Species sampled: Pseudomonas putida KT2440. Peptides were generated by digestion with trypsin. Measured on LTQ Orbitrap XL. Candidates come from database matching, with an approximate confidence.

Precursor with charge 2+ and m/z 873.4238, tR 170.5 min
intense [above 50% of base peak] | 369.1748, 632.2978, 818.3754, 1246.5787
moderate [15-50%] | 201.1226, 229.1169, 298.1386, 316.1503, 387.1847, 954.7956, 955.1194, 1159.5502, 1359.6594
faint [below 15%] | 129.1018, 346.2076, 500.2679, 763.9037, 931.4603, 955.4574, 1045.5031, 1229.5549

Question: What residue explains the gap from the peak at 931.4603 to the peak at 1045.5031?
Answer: Difference 114.0428, in line with asparagine (N) (residue mass 114.0429).

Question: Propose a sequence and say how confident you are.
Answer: DLSAISNNIWGNDAQK
How sure: confident, 99%

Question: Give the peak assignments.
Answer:
* 1246.58 = y11
* 369.17 = b4-18
* 818.38 = y7
* 632.30 = y6
* 298.14 = b3-18
* 387.18 = b4
* 201.12 = a2
* 229.12 = b2
* 1359.66 = y12
* 316.15 = b3
* 1159.55 = y10
* 931.46 = y8
* 129.10 = y1-18
* 1229.55 = y11-17
* 1045.50 = y9
* 346.21 = y3
* 500.27 = b5

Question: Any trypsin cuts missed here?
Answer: None were missed.

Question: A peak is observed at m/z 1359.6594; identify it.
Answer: Peak m/z 1359.6594 -> y12: the last 12 residues (ISNNIWGNDAQK), charge 1+.